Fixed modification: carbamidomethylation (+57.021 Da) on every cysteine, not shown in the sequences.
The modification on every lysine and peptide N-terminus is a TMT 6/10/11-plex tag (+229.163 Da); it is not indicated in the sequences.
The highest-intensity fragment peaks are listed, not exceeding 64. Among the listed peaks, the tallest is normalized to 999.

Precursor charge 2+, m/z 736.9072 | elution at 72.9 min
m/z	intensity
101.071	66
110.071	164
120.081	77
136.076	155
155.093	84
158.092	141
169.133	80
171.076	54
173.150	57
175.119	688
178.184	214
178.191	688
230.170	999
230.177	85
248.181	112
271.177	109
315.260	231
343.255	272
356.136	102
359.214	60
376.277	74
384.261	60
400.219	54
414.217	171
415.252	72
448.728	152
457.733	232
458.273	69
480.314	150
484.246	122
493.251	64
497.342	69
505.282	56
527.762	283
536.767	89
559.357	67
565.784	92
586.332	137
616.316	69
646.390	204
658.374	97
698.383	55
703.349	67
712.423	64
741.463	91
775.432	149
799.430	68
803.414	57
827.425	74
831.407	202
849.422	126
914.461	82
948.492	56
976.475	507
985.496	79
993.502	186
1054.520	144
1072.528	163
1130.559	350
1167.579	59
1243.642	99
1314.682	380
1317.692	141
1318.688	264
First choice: IHW(diox)ESASLLR
Estimated probability: 0.90
Other contenders: none close
Modified residues: dioxidation on W3; Molecular formula: C63[13C]4H106N17[15N]O19; Monoisotopic mass: 1471.7986 Da; Bonds covered: 8 of 9; Precursor neutral mass: 1471.800 Da
Matched peaks:
101.071	66	?
110.071	164	imm(H)
120.081	77	?
136.076	155	?
155.093	84	?
158.092	141	y1-NH3
169.133	80	?
171.076	54	?
173.150	57	?
175.119	688	y1
178.184	214	?
178.191	688	?
230.170	999	tag ion
230.177	85	?
248.181	112	?
271.177	109	y2-NH3
315.260	231	a1
343.255	272	b1
356.136	102	HW(diox) internal
359.214	60	?
376.277	74	?
384.261	60	y3-NH3
400.219	54	?
414.217	171	?
415.252	72	?
448.728	152	b5-H2O 2+
457.733	232	b5 2+
458.273	69	?
480.314	150	b2
484.246	122	b6-H2O 2+
493.251	64	b6 2+
497.342	69	?
505.282	56	?
527.762	283	b7-H2O 2+
536.767	89	b7 2+
559.357	67	y5
565.784	92	y9 2+
586.332	137	?
616.316	69	?
646.390	204	y6
658.374	97	?
698.383	55	b3
703.349	67	?
712.423	64	?
741.463	91	?
775.432	149	y7
799.430	68	a4
803.414	57	?
827.425	74	b4
831.407	202	?
849.422	126	?
914.461	82	b5
948.492	56	?
976.475	507	y8-NH3
985.496	79	b6
993.502	186	y8
1054.520	144	b7-H2O
1072.528	163	b7
1130.559	350	y9
1167.579	59	?
1243.642	99	?
1314.682	380	?
1317.692	141	?
1318.688	264	?

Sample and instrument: Sampled organism(s): Homo sapiens. Digestion enzyme: trypsin. Instrument = Q Exactive; fragmentation = HCD.